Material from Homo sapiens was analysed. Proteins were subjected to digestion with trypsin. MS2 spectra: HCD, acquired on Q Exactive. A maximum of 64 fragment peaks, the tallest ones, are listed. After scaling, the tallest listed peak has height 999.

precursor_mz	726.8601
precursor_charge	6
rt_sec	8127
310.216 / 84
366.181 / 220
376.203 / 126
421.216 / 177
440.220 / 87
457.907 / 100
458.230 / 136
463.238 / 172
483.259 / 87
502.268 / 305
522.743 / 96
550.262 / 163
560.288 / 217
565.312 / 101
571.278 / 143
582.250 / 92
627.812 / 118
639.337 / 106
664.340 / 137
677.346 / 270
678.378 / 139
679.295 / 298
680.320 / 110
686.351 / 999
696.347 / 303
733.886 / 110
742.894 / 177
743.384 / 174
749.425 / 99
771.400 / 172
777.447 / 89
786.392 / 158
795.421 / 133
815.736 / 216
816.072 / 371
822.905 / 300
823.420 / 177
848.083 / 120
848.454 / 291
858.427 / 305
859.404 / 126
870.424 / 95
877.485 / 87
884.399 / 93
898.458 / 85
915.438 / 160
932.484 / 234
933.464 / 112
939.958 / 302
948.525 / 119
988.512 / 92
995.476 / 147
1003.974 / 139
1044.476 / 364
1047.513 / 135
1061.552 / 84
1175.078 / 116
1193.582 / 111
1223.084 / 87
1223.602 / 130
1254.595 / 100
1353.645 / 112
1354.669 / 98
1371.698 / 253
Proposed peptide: DHLPPPEEEPLVLMC(cam)GPPPMIQYAC(cam)LPNLDHVGHPTER
Match probability: 0.99
Runners-up: none
Mods: carbamidomethylation on C15 and carbamidomethylation on C25
Precursor error: +12.2 ppm
Intensity explained: 69%
Bond coverage: 23 of 37
Species: Homo sapiens
Order not fixed by the main ion series: D1-L3, P6-E7, M14-G16, P18-I21, P27-L29, G33-H34, P35-R38
Peak identities: 502.27 (y4), 696.35 (y6), 795.42 (y7), 932.48 (y8), 1047.51 (y9), 1371.70 (y12), 686.35 (y12^2+), 457.91 (y12^3+), 742.89 (y13^2+), 822.91 (y14^2+), 858.43 (y15^2+), 939.96 (y16^2+), 1003.97 (y17^2+), 1223.08 (y21^2+), 815.74 (y21^3+), 848.08 (y22^3+), 366.18 (b3), 463.24 (b4), 560.29 (b5), 786.39 (b7), 915.44 (b8), 1044.48 (b9), 522.74 (b9^2+), 571.28 (b10^2+), 1254.60 (b11), 627.81 (b11^2+), 677.35 (b12^2+), 733.89 (b13^2+), 458.23 (y8-17^2+), 1354.67 (y12-17), 995.48 (y17-17^2+), 639.34 (b6-18), 870.42 (b15-18^2+), 310.22 (internal PLV), 421.22 (internal PPPE), 440.22 (internal PNLD), 582.25 (internal PPEEE), 816.07 (y21^3+ iso1)